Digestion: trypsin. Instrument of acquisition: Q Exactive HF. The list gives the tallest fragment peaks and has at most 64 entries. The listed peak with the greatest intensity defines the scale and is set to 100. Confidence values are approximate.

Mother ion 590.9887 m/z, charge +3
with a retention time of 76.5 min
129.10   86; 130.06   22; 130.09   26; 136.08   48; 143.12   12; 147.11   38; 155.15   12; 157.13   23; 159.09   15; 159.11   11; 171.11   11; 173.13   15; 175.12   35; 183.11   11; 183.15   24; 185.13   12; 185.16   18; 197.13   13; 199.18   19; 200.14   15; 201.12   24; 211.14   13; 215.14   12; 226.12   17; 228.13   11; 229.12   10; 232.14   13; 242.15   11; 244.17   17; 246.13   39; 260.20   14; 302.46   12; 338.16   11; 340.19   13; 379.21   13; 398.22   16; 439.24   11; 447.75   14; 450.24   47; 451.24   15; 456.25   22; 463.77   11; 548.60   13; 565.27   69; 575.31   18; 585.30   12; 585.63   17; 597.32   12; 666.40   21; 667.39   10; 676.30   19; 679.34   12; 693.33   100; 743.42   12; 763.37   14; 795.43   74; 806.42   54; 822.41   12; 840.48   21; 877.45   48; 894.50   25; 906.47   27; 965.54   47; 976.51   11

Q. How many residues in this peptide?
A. A total of 17 residues.

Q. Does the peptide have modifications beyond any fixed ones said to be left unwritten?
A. No, none.

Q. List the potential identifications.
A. KAGQAPLEVAIQDAFGR - 99%

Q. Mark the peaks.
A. y6 (693.33), b8 (795.43), y5 (565.27), y7 (806.42), y8 (877.45), y4 (450.24), b10 (965.54), y1 (175.12), b9 (894.50), int(EV-CO) (201.12), int(PL-CO) (183.15), int(AI-CO) (157.13), b5 (456.25), b7 (666.40), y6-NH3 (676.30), b8++ (398.22), b2 (200.14), b9++ (447.75), int(PL) (211.14), y3 (379.21), int(PLE) (340.19), y2 (232.14), int(AI) (185.13), int(VA-CO) (143.12), int(VA) (171.11), b2-NH3 (183.11), y9 (976.51), y6-H2O++ (338.16), int(IQ) (242.15), int(EV) (229.12)

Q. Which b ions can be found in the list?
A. b2, b5, b7, b8, b9 and b10.

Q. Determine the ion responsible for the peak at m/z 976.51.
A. The ion observed at m/z 976.51 is y9. It represents the last 9 residues (VAIQDAFGR), charge 1+.

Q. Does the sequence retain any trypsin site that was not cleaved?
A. missed=1; after K1.

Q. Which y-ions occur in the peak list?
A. y1, y2, y3, y4, y5, y6, y7, y8 and y9.